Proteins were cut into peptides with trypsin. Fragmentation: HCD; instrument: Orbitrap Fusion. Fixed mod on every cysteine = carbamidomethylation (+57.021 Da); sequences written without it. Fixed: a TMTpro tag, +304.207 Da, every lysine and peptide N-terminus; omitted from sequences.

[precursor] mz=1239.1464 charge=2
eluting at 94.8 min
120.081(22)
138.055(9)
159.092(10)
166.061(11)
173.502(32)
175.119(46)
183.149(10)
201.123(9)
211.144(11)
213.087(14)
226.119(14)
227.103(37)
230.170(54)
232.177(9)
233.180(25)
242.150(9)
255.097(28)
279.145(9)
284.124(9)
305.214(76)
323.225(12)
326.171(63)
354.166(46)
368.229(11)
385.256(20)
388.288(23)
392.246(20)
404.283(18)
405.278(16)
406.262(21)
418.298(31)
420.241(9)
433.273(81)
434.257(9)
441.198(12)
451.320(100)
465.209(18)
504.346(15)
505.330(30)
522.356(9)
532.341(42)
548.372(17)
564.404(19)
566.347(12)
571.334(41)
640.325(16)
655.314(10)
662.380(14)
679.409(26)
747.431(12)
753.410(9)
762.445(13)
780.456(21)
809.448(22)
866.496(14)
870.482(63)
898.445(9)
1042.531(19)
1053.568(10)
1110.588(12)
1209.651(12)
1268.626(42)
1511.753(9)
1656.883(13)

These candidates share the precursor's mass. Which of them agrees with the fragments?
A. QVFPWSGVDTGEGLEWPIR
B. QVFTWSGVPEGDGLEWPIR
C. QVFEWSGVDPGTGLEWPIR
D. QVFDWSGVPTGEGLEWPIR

B.

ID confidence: 99%
Annotated peaks: b1 433.273; whole tag 305.214; internal VPE 326.171; y7 870.482; y1 175.119; b2 532.341; y11 1268.626; y4 571.334; b3 679.409; imm F 120.081; b4 780.456; y3 385.256; y9 1042.531; a1 405.278; a2 504.346; b3-NH3 662.380; b4-H2O 762.445; b8 1209.651; b7 1110.588; y3-NH3 368.229; b6 1053.568; imm W 159.092; internal PEG 284.124; y14 1511.753